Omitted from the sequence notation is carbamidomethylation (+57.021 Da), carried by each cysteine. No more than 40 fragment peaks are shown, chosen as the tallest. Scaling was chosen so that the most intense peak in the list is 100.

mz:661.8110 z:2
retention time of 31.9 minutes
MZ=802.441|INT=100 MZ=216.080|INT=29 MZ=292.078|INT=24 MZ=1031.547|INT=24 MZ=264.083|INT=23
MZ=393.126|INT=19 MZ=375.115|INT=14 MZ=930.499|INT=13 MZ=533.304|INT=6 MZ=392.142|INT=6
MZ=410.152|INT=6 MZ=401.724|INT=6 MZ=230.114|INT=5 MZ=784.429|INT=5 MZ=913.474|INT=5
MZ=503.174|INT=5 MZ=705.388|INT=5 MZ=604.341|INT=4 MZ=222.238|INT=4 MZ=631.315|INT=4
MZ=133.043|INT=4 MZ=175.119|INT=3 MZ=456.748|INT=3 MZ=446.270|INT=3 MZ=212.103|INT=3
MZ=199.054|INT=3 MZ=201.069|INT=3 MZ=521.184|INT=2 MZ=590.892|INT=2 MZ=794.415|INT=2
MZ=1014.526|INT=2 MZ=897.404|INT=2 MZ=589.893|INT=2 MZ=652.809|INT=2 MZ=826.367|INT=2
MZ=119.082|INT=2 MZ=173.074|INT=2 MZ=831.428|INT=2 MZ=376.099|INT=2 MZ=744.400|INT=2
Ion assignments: 175.12 is y1 +R; 446.27 is y4 +GTL; 533.30 is y5 +S; 604.34 is y6 +A; 705.39 is y7 +T; 802.44 is y8 +P; 401.72 is y8++; 930.50 is y9 +Q; 1031.55 is y10 +T; 292.08 is b2 +CM; 393.13 is b3 +T; 521.18 is b4 +Q; 784.43 is y8-H2O; 913.47 is y9-NH3; 456.75 is y9-H2O++; 1014.53 is y10-NH3; 375.12 is b3-H2O; 503.17 is b4-H2O; 133.04 is a1; 264.08 is a2; 652.81 is parent-H2O++; 212.10 is TQ-H2O internal; 230.11 is TQ internal
Ranking: {"CMTQPTASGTLR": "very high"}
PTMs: only the fixed ones; Formula: C52H91N17O19S2; Monoisotopic mass: 1321.6119 Da; Bond coverage: 8 of 11; Protein: Rhotekin (RTKN, Q9BST9); Residues: 306-317; Protein's organism: Homo sapiens

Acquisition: Biological source: Homo sapiens. The sample: material: kidney tissue; method: LC-MS/MS, Q Exactive HF. Ions fragmented via HCD.